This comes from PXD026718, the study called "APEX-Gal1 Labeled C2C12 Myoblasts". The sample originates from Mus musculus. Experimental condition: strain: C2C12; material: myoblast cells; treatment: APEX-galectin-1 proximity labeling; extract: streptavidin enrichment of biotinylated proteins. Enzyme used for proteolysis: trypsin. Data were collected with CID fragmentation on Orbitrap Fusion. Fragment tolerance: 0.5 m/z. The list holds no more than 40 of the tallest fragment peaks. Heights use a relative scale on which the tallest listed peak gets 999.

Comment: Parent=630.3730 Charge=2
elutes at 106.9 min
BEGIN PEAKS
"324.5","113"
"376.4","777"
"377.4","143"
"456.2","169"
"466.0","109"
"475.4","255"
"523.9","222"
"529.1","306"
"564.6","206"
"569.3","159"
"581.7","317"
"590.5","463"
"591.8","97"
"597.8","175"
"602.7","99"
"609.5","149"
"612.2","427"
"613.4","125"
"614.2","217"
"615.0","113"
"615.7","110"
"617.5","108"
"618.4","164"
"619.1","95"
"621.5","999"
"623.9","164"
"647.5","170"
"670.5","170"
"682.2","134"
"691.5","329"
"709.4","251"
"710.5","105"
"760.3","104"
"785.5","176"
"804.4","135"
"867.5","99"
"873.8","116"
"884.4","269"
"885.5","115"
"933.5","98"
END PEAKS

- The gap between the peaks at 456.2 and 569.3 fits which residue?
  Subtraction gives 113.1, which matches the residue mass of leucine or isoleucine (L/I) (113.1).

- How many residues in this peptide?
  A total of 9 residues.

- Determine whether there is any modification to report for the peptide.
  Yes. Present: a TMT 6/10/11-plex tag on K9.

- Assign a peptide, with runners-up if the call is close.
  1. NVLELTDVK(tmt): high, 99%

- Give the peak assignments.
  y1	376.4
y1+i	377.4
b4	456.2
y2	475.4
y7^2	523.9
b5	569.3
y3	590.5
prec-H2O^2	621.5
b6	670.5
y4	691.5
b7	785.5
y5	804.4
b8-NH3	867.5
b8	884.4
b8+i	885.5
y6	933.5

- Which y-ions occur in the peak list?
  y1, y2, y3, y4, y5, y6 and y7.

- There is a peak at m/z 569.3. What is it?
  Peak m/z 569.3 -> b5: the first 5 residues (NVLEL), charge 1+.

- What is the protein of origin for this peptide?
  Receptor-type tyrosine-protein phosphatase S (Ptprs, B0V2N1), residues 283 to 291.